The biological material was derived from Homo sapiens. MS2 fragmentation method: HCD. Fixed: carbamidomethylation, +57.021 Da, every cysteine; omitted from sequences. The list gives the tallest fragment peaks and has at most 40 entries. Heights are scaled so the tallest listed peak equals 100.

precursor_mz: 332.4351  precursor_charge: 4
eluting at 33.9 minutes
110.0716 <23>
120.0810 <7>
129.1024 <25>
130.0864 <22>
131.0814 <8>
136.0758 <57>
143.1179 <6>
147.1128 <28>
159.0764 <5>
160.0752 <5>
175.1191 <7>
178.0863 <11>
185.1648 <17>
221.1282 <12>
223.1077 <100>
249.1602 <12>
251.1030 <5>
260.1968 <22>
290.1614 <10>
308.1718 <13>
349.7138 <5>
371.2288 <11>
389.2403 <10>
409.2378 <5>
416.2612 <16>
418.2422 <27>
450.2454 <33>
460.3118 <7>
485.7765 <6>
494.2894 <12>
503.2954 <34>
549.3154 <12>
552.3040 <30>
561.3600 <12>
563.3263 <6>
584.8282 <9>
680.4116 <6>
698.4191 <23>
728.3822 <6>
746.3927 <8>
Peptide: ASYGLHHTSLLK
Estimated confidence: 99%
Theoretical neutral mass: 1325.7092 Da | Cleavages seen: 8 of 11 | From protein: Sphingomyelin phosphodiesterase 4 (SMPD4, Q9NXE4) | Location: 266-277 | Species: Homo sapiens | Stretches of unproven order: A1-S2, G4-L5, S9-L10
Peak identities:
110.0716 <23> "imm H"
120.0810 <7> "unknown"
129.1024 <25> "y1-H2O"
130.0864 <22> "y1-NH3"
131.0814 <8> "a2"
136.0758 <57> "imm Y"
143.1179 <6> "unknown"
147.1128 <28> "y1"
159.0764 <5> "b2"
160.0752 <5> "unknown"
175.1191 <7> "unknown"
178.0863 <11> "unknown"
185.1648 <17> "unknown"
221.1282 <12> "unknown"
223.1077 <100> "int SY-CO"
249.1602 <12> "unknown"
251.1030 <5> "int SY"
260.1968 <22> "y2"
290.1614 <10> "unknown"
308.1718 <13> "int GLH"
349.7138 <5> "y6²⁺"
371.2288 <11> "unknown"
389.2403 <10> "unknown"
409.2378 <5> "y7-H2O²⁺"
416.2612 <16> "unknown"
418.2422 <27> "y7²⁺"
450.2454 <33> "unknown"
460.3118 <7> "y4"
485.7765 <6> "unknown"
494.2894 <12> "y9-H2O²⁺"
503.2954 <34> "y9²⁺"
549.3154 <12> "unknown"
552.3040 <30> "unknown"
561.3600 <12> "y5"
563.3263 <6> "unknown"
584.8282 <9> "y10²⁺"
680.4116 <6> "y6-H2O"
698.4191 <23> "y6"
728.3822 <6> "unknown"
746.3927 <8> "unknown"